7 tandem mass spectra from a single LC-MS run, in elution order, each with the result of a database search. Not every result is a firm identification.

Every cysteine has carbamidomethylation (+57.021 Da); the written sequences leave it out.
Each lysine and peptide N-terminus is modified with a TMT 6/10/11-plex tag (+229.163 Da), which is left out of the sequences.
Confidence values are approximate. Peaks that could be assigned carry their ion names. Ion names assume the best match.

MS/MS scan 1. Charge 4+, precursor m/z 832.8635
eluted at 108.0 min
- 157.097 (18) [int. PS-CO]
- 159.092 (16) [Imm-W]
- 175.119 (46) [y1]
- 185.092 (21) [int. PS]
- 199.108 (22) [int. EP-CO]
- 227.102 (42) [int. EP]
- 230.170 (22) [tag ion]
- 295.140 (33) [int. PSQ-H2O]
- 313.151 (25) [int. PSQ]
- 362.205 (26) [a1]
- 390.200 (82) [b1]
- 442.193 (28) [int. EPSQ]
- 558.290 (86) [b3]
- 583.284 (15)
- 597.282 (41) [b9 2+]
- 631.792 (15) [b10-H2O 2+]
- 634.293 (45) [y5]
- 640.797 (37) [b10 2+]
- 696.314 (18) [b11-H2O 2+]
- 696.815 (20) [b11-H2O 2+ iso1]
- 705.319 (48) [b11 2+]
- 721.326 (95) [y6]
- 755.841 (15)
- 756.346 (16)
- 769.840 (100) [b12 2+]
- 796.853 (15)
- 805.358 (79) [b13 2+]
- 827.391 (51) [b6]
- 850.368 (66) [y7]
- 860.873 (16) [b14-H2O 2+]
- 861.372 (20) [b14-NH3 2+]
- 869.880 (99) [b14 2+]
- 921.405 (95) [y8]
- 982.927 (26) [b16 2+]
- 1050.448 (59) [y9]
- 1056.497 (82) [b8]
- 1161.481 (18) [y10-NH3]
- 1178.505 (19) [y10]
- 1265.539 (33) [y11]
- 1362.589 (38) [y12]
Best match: CPAPGDTQHSEEAEPEPSQEAESGSWER with an M+2 precursor
Reliability: secure, 99%
Modified residues: only the fixed ones
Intensity explained: 96%

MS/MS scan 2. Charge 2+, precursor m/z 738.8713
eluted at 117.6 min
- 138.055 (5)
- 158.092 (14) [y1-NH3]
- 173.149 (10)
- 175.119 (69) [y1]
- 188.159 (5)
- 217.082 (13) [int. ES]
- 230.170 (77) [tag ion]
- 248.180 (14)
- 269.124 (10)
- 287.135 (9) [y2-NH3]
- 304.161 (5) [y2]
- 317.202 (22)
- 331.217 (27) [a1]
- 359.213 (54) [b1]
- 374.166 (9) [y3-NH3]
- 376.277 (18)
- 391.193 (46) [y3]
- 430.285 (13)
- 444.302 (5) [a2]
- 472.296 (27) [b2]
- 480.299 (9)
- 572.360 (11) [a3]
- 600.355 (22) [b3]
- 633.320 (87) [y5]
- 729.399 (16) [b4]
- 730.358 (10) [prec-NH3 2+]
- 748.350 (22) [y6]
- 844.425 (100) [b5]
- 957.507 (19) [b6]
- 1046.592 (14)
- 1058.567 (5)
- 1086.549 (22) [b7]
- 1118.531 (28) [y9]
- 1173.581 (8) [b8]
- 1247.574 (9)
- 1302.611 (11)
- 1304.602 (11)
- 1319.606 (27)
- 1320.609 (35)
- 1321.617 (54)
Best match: ELQEDLESER
Reliability: secure, 99%
Modified residues: only the fixed ones
Intensity explained: 72%
Cleavage: one end was not made by the enzyme

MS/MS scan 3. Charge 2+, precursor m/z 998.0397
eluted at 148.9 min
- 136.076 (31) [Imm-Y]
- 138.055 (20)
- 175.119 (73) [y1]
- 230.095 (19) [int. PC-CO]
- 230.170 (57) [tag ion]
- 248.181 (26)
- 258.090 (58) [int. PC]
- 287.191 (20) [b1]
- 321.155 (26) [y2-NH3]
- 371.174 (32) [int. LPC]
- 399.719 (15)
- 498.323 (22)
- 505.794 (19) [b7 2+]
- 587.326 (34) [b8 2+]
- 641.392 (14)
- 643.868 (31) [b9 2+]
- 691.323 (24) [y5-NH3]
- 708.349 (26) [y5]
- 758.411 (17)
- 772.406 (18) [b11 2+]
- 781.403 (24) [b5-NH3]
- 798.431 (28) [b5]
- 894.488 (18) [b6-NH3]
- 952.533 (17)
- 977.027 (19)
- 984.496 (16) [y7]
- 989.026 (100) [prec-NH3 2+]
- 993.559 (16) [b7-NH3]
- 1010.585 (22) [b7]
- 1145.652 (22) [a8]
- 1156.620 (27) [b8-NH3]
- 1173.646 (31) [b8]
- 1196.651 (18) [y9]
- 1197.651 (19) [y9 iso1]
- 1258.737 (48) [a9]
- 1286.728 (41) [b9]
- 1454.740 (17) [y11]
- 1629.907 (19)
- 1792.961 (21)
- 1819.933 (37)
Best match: GPREEIVYLPCIYR with an M+1 precursor
Reliability: secure, 99%
Modified residues: only the fixed ones
Intensity explained: 80%

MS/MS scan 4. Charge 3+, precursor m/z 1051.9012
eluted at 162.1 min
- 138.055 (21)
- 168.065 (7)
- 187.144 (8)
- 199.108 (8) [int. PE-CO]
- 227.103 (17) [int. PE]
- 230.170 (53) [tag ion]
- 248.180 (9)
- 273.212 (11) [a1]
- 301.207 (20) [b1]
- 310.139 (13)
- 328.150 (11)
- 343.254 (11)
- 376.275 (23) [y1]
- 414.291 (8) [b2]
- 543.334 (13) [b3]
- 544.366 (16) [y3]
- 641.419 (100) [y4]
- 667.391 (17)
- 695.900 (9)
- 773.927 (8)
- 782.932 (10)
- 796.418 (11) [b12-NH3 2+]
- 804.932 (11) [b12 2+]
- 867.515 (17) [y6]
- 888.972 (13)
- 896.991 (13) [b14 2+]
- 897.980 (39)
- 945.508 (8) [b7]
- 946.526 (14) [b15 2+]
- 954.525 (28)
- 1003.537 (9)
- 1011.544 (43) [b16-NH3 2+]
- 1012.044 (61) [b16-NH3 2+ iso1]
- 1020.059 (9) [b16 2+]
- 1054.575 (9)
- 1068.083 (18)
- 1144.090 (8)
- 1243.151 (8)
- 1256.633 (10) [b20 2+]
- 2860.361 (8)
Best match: ALEATTEHIRQELAVFCSPEPPAK with an M+1 precursor
Reliability: secure, 99%
Modified residues: only the fixed ones
Intensity explained: 63%

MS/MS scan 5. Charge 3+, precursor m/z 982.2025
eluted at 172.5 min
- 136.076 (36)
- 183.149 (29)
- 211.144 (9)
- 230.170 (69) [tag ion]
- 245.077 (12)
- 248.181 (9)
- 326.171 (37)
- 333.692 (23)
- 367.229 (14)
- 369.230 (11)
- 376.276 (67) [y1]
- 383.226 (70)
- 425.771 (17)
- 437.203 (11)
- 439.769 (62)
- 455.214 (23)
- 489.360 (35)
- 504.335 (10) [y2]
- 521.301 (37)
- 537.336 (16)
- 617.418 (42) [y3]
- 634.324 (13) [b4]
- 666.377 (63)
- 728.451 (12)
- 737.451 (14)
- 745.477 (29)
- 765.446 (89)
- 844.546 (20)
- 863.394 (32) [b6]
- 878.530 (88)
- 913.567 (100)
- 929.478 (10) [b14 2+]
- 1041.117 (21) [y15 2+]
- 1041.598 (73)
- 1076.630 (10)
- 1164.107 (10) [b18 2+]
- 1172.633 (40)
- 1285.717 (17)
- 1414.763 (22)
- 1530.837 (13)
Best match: STTDNDVRIQQLQEILQDLQK with an M+1 precursor
Reliability: uncertain, 60%
Alternative assignments: STTDNDVRIQQLQEILQ[+0.9840]DLQK (outside chance, 15%); none of these (outside chance, 25%)

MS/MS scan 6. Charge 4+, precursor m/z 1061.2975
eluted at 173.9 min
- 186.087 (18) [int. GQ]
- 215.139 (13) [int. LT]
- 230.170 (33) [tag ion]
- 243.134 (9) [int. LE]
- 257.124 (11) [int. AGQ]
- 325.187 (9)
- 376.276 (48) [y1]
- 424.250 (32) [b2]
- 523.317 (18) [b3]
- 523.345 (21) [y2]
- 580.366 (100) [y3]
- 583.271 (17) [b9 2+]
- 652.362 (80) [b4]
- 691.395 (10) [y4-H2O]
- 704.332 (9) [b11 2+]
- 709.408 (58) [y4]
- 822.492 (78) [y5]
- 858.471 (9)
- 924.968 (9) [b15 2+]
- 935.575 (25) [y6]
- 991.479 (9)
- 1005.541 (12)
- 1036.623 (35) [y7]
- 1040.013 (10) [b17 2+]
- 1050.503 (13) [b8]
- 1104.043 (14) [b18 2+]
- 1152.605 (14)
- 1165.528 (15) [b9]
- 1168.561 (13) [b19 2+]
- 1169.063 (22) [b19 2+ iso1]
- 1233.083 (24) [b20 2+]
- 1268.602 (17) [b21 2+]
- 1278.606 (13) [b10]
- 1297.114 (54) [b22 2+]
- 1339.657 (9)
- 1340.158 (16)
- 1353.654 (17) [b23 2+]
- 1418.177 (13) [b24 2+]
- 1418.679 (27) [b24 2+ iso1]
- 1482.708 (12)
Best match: GHVEPGEDDLETALRETQEEAGIEAGQLTIIEGFK with an M+2 precursor
Reliability: secure, 98%
Modified residues: only the fixed ones
Intensity explained: 91%

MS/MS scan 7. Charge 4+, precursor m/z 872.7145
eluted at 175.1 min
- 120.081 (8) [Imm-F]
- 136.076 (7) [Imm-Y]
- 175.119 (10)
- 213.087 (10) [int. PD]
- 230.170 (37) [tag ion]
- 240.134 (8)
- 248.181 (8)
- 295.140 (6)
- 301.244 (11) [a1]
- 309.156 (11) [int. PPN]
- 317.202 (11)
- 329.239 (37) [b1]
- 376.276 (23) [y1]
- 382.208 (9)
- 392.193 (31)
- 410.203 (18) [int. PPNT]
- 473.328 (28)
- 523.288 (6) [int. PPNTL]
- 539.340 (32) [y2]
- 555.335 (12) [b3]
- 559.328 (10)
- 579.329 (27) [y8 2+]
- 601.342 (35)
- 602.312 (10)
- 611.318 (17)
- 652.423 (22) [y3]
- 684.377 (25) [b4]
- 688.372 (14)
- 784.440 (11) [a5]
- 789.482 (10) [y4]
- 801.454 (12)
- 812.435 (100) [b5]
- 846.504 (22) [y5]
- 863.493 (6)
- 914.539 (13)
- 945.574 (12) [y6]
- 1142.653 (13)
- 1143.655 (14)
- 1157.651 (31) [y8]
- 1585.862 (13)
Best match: VPEEQPPNTLIGSLAADYGFPDVGHLYK with an M+2 precursor
Reliability: probable, 90%
Modified residues: only the fixed ones
Intensity explained: 64%

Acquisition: Organism: Homo sapiens. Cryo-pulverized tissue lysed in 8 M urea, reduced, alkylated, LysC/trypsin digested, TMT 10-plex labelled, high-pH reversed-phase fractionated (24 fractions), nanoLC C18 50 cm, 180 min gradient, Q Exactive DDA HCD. The sample: material: lung tissue; clinical group: never-smoker lung adenocarcinoma without EGFR or ALK alteration; extract: tryptic peptides, high-pH reversed-phase fraction, global proteome; fraction: 19. The peptides result from digestion with trypsin. Peptides were fragmented with HCD and the spectra were recorded on Q Exactive.